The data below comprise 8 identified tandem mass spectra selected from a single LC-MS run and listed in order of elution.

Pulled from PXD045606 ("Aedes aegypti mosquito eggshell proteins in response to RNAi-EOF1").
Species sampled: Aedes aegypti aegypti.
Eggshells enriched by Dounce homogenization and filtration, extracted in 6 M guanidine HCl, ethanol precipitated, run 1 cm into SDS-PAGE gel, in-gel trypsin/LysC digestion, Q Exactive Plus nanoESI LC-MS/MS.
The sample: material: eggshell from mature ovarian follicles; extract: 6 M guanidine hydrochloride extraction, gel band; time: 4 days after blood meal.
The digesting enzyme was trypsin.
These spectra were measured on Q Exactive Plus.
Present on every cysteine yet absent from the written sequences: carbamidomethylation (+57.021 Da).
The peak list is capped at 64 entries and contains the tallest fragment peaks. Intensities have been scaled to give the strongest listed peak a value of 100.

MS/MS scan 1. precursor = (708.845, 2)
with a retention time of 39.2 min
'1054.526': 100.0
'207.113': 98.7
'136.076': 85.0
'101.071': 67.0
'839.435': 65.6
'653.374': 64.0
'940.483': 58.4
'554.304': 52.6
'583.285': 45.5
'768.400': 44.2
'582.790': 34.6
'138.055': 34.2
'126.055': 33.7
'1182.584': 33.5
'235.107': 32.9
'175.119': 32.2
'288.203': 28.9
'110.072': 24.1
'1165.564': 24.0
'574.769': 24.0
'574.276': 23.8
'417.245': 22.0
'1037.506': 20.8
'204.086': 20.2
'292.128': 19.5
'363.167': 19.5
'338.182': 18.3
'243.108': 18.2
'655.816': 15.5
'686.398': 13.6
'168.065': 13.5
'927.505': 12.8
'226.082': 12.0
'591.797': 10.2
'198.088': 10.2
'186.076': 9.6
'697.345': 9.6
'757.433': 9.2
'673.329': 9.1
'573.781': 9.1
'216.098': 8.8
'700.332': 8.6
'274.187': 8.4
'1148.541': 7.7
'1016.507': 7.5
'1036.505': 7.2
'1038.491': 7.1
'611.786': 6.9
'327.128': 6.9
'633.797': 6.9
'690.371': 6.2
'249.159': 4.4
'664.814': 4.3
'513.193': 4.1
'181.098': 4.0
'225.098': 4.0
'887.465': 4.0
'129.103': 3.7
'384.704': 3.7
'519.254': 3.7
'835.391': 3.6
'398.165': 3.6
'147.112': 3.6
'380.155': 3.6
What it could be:
  AYQNTADVHEIR (secure, 99%)
Modifications: none | Elemental formula: C60H93N19O21 | Backbone bonds with an ion: 11 of 11 | Precursor neutral mass: 1415.675 Da | Residues the ladder does not order: none
Peak annotations:
175.12: y1+
288.20: y2+
417.25: y3+
554.30: y4+
653.37: y5+
768.40: y6+
384.70: y6++
839.44: y7+
940.48: y8+
1054.53: y9+
1182.58: y10+
591.80: y10++
673.33: y11++
235.11: b2+
363.17: b3+
1037.51: y9-NH3+
519.25: y9-NH3++
1165.56: y10-NH3+
582.79: y10-H2O++
583.29: y10-NH3++
664.81: y11-NH3++
207.11: a2+
700.33: parent-NH3++
198.09: internal NT-H2O
216.10: internal NT
243.11: internal QN
292.13: internal YQ
101.07: Q immonium
110.07: H immonium
136.08: Y immonium

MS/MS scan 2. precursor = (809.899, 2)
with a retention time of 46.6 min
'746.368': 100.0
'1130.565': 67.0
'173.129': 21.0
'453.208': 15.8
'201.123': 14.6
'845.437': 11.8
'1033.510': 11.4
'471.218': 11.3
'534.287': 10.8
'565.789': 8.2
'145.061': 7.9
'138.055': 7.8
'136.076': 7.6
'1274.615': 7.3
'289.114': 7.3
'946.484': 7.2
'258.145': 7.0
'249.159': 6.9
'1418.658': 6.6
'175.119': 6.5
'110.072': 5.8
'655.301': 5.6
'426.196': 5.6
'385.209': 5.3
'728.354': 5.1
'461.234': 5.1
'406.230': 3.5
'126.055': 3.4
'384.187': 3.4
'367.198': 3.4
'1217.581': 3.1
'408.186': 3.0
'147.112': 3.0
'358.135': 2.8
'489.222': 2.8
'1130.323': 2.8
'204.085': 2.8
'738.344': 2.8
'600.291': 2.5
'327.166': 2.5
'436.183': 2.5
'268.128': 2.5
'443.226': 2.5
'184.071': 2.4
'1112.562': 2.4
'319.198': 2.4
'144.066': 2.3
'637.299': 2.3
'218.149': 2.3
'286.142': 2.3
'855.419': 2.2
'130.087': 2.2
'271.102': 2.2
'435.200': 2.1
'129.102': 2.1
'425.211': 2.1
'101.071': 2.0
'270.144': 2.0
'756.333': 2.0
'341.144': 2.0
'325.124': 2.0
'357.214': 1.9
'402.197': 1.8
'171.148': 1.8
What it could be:
  SLGSGSPSTVPDQSTAK (secure, 99%)
Modifications: none | Elemental formula: C66H111N19O28 | Backbone bonds with an ion: 14 of 16 | Precursor neutral mass: 1617.783 Da | Residues the ladder does not order: S1-L2, P11-D12
Peak annotations:
147.11: y1+
218.15: y2+
319.20: y3+
406.23: y4+
534.29: y5+
746.37: y7+
845.44: y8+
946.48: y9+
1033.51: y10+
1130.57: y11+
565.79: y11++
1217.58: y12+
1274.62: y13+
1418.66: y15+
201.12: b2+
258.15: b3+
402.20: b5+
489.22: b6+
129.10: y1-H2O+
130.09: y1-NH3+
728.35: y7-H2O+
1112.56: y11-H2O+
600.29: y12-H2O++
327.17: b4-H2O+
384.19: b5-H2O+
471.22: b6-H2O+
655.30: b8-H2O+
855.42: b10-H2O+
173.13: a2+
461.23: a6+
145.06: internal GS
268.13: internal PST-H2O
286.14: internal PST
289.11: internal GSGS
341.14: internal PDQ
385.21: internal PSTV
101.07: Q immonium

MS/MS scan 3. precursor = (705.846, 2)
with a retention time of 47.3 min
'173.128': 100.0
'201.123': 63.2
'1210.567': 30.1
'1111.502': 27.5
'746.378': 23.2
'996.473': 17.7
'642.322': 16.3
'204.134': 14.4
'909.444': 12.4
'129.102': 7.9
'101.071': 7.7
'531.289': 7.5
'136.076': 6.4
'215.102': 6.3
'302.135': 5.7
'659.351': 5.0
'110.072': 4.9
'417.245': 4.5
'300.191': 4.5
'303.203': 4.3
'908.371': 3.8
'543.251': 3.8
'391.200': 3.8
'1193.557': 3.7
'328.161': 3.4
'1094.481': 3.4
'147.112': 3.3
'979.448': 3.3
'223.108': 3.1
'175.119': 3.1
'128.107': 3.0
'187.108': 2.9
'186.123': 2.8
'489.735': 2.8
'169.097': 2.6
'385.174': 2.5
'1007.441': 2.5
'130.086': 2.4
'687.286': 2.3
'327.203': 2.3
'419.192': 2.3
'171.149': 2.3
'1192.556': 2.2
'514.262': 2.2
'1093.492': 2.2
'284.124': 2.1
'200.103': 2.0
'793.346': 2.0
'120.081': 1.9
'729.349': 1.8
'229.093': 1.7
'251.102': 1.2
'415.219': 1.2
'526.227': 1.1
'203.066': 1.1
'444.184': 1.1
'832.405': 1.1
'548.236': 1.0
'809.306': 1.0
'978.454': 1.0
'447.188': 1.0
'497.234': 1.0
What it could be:
  TVVDSYSQNNVGK (secure, 99%)
Modifications: none | Elemental formula: C59H95N17O23 | Backbone bonds with an ion: 11 of 12 | Precursor neutral mass: 1409.677 Da | Residues the ladder does not order: T1-V2
Peak annotations:
147.11: y1+
204.13: y2+
303.20: y3+
417.25: y4+
531.29: y5+
659.35: y6+
746.38: y7+
909.44: y8+
996.47: y9+
1111.50: y10+
1210.57: y11+
201.12: b2+
300.19: b3+
415.22: b4+
129.10: y1-H2O+
130.09: y1-NH3+
186.12: y2-H2O+
187.11: y2-NH3+
514.26: y5-NH3+
642.32: y6-NH3+
729.35: y7-NH3+
978.45: y9-H2O+
979.45: y9-NH3+
489.74: y9-H2O++
1093.49: y10-H2O+
1094.48: y10-NH3+
1192.56: y11-H2O+
173.13: a2+
203.07: internal DS
215.10: internal VD
223.11: internal SY-CO
229.09: internal NN
251.10: internal SY
284.12: internal VDS-H2O
302.14: internal VDS
328.16: internal NNV
444.18: internal SQNN
101.07: Q immonium
136.08: Y immonium

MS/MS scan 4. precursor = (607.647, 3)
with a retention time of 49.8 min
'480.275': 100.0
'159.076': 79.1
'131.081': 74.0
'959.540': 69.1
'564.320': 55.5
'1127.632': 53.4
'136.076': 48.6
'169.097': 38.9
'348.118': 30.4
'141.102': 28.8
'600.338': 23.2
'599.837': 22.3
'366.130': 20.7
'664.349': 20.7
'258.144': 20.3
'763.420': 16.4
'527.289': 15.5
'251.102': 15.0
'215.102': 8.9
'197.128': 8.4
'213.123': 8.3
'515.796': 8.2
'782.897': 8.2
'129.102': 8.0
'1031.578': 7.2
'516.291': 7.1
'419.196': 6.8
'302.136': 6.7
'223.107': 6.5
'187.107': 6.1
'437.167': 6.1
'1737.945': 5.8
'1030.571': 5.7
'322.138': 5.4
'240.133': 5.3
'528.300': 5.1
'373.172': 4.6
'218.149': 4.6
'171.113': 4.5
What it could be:
  SAVDSYAPAPVVHHATAK (secure, 99%)
Modifications: none | Elemental formula: C81H125N23O25 | Backbone bonds with an ion: 11 of 17 | Precursor neutral mass: 1819.919 Da | Residues the ladder does not order: S1-A2, S5-Y6, P10-V11, H14-T16, A17-K18
Peak annotations:
218.15: y2+
527.29: y5+
664.35: y6+
763.42: y7+
959.54: y9+
480.28: y9++
1030.57: y10+
515.80: y10++
1127.63: y11+
564.32: y11++
599.84: y12++
159.08: b2+
258.14: b3+
373.17: b4+
129.10: y1-H2O+
187.11: y4-NH3++
240.13: b3-H2O+
131.08: a2+
141.10: internal AP-CO
169.10: internal AP
171.11: internal AV
197.13: internal PV
215.10: internal VD
223.11: internal SY-CO
251.10: internal SY
302.14: internal VDS
322.14: internal SYA
348.12: internal DSY-H2O
366.13: internal DSY
437.17: internal DSYA
136.08: Y immonium
600.34: y12++ isotope
1031.58: y10+ isotope

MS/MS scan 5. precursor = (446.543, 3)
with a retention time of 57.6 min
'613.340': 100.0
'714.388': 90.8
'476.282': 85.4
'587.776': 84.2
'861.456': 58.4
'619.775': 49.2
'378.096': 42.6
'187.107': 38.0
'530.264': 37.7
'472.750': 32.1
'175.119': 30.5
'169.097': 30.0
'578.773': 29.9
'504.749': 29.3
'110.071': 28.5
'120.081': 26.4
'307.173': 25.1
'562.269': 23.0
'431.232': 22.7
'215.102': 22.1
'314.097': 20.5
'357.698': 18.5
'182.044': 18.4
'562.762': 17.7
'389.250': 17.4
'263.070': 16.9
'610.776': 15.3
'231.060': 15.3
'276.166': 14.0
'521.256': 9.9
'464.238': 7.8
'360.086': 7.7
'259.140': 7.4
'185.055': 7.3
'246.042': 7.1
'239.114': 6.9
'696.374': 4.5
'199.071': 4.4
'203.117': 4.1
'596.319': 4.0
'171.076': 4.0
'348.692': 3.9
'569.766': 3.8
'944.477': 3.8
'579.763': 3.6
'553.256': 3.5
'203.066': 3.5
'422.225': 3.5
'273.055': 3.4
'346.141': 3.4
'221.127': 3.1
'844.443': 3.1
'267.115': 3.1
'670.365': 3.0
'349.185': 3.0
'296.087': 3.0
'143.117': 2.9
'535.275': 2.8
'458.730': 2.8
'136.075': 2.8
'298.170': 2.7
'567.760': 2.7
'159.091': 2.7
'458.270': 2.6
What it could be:
  VDDM(+15.99)FTHSLTR (secure, 99%)
Modifications: oxidation on M4 | Elemental formula: C56H88N16O20S | Backbone bonds with an ion: 10 of 10 | Precursor neutral mass: 1336.607 Da | Residues the ladder does not order: none
Peak annotations:
175.12: y1+
276.17: y2+
389.25: y3+
476.28: y4+
613.34: y5+
307.17: y5++
714.39: y6+
357.70: y6++
861.46: y7+
431.23: y7++
504.75: y8++
619.78: y10++
215.10: b2+
259.14: y2-NH3+
458.27: y4-H2O+
596.32: y5-NH3+
298.17: y5-H2O++
696.37: y6-H2O+
348.69: y6-H2O++
349.19: y6-NH3++
422.23: y7-H2O++
472.75: y8-CH4SO++
553.26: y9-H2O++
587.78: y10-CH4SO++
610.78: y10-H2O++
187.11: a2+
203.07: internal DD-CO
231.06: internal DD
239.11: internal TH
263.07: internal DM(+15.99)
378.10: internal DDM(+15.99)
110.07: H immonium
120.08: F immonium

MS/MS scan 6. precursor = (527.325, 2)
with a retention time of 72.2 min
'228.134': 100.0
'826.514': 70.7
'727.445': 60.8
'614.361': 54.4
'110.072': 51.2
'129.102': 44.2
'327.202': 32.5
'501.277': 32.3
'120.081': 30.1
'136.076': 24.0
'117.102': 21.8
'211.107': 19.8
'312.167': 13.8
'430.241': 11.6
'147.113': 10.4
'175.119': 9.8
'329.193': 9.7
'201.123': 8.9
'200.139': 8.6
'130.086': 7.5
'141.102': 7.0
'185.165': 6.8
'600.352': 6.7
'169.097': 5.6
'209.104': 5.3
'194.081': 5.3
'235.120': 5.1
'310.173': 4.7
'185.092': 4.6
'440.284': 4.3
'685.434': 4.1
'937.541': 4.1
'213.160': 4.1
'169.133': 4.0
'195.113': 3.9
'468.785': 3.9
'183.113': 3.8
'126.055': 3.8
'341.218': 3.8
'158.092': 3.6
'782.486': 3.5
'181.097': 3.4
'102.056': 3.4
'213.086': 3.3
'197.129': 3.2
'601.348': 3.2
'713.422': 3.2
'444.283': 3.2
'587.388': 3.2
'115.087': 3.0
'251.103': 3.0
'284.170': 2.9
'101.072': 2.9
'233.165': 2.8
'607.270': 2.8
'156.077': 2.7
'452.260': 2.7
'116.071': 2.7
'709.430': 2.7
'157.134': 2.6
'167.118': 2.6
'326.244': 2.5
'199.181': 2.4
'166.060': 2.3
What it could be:
  VQVIIATPGR (secure, 99%)
Modifications: none | Elemental formula: C47H84N14O13 | Backbone bonds with an ion: 7 of 9 | Precursor neutral mass: 1052.635 Da | Residues the ladder does not order: V1-Q2, P8-G9
Peak annotations:
175.12: y1+
329.19: y3+
430.24: y4+
501.28: y5+
614.36: y6+
727.45: y7+
826.51: y8+
228.13: b2+
327.20: b3+
440.28: b4+
158.09: y1-NH3+
312.17: y3-NH3+
709.43: y7-H2O+
937.54: y9-NH3+
468.79: y9-H2O++
211.11: b2-NH3+
310.17: b3-NH3+
200.14: a2+
185.17: internal VI-CO
213.16: internal VI
326.24: internal VII
341.22: internal QVI
101.07: Q immonium

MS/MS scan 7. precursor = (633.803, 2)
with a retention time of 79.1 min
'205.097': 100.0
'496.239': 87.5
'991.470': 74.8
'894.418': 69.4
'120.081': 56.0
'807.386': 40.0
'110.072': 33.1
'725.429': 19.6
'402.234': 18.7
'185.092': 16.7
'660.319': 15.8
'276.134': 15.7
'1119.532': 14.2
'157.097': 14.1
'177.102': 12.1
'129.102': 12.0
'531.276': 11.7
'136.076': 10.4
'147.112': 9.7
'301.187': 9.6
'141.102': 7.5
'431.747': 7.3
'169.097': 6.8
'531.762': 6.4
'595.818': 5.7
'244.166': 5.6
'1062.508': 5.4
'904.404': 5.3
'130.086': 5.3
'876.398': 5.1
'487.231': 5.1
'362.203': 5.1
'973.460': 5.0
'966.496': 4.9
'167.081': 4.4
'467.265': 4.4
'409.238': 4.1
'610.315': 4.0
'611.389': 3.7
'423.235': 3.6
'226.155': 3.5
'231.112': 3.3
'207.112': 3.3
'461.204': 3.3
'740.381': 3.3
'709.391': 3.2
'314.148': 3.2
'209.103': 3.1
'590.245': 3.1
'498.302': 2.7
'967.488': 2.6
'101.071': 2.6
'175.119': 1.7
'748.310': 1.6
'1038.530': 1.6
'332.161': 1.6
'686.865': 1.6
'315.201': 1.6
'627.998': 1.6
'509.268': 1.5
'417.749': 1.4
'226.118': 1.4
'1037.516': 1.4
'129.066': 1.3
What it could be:
  FGAPSFEETGPK (secure, 99%)
Modifications: none | Elemental formula: C58H83N13O19 | Backbone bonds with an ion: 11 of 11 | Precursor neutral mass: 1265.591 Da | Residues the ladder does not order: none
Peak annotations:
147.11: y1+
244.17: y2+
301.19: y3+
402.23: y4+
531.28: y5+
660.32: y6+
807.39: y7+
894.42: y8+
991.47: y9+
496.24: y9++
1062.51: y10+
531.76: y10++
1119.53: y11+
205.10: b2+
276.13: b3+
129.10: y1-H2O+
130.09: y1-NH3+
226.16: y2-H2O+
973.46: y9-H2O+
487.23: y9-H2O++
177.10: a2+
101.07: internal GA-CO
129.07: internal GA
141.10: internal AP-CO
157.10: internal PS-CO
167.08: internal PS-H2O
169.10: internal AP
185.09: internal PS
226.12: internal GAP
314.15: internal PSF-H2O
332.16: internal PSF
461.20: internal PSFE
590.25: internal PSFEE
120.08: F immonium

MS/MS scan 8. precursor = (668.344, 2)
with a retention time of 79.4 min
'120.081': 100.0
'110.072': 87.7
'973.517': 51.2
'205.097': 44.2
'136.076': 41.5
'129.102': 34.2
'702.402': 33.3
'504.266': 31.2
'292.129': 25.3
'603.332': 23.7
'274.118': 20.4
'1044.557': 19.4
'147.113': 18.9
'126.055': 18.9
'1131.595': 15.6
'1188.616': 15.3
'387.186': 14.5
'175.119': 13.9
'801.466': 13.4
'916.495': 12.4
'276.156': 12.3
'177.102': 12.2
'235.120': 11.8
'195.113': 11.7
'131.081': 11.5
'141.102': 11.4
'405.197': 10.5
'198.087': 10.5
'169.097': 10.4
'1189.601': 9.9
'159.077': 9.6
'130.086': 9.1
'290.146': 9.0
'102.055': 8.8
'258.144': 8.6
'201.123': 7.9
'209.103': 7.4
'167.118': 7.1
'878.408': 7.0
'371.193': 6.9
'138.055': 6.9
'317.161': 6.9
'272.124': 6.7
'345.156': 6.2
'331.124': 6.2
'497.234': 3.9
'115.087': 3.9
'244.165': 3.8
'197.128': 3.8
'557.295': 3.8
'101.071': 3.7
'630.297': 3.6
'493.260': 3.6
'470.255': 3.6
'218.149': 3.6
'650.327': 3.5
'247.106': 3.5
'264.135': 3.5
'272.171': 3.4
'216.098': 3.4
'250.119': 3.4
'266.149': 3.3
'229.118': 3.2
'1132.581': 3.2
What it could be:
  FGSAGDVVVVEEK (secure, 99%)
Modifications: none | Elemental formula: C59H94N14O21 | Backbone bonds with an ion: 12 of 12 | Precursor neutral mass: 1334.673 Da | Residues the ladder does not order: none
Peak annotations:
147.11: y1+
276.16: y2+
405.20: y3+
504.27: y4+
603.33: y5+
702.40: y6+
801.47: y7+
916.50: y8+
973.52: y9+
1044.56: y10+
1131.60: y11+
1188.62: y12+
205.10: b2+
292.13: b3+
129.10: y1-H2O+
130.09: y1-NH3+
258.14: y2-H2O+
387.19: y3-H2O+
557.30: y11-H2O++
274.12: b3-H2O+
345.16: b4-H2O+
177.10: a2+
264.14: a3+
131.08: internal SA-CO
159.08: internal SA
198.09: internal GSA-H2O
201.12: internal VE-CO
216.10: internal GSA
229.12: internal VE
272.12: internal GDV
331.12: internal SAGD
371.19: internal GDVV
102.06: E immonium
120.08: F immonium